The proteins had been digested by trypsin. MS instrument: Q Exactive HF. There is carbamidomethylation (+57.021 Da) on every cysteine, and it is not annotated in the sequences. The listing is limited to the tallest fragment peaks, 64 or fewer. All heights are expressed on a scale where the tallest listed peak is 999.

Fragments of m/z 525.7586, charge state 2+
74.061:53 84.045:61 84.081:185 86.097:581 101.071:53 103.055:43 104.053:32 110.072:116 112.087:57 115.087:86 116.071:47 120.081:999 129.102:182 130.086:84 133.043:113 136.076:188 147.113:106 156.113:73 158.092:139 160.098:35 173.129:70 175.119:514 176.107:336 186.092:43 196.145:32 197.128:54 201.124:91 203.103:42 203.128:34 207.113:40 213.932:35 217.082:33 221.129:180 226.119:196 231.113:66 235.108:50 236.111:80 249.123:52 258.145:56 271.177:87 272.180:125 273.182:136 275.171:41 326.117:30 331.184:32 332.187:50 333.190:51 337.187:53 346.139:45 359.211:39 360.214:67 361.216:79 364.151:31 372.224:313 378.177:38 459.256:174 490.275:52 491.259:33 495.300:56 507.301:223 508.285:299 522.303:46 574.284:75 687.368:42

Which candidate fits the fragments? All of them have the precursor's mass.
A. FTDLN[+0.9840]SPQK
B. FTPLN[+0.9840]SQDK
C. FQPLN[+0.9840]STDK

The peptide is FTDLN[+0.9840]SPQK (A). A count of matched b and y ions gives 8 for A, 4 for B and 1 for C.

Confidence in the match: 0.99
Assignments:
ion	m/z
Imm-T	74.061
Imm-Q-NH3	84.045
Imm-K-NH3	84.081
Imm-L/I	86.097
Imm-Q	101.071
Imm-F	120.081
y1-H2O	129.102
y1-NH3	130.086
y1	147.113
a2	221.129
b2-H2O	231.113
b2	249.123
y2-NH3	258.145
y2	275.171
b3-H2O	346.139
b3	364.151
y3	372.224
y4	459.256
y5	574.284
y6	687.368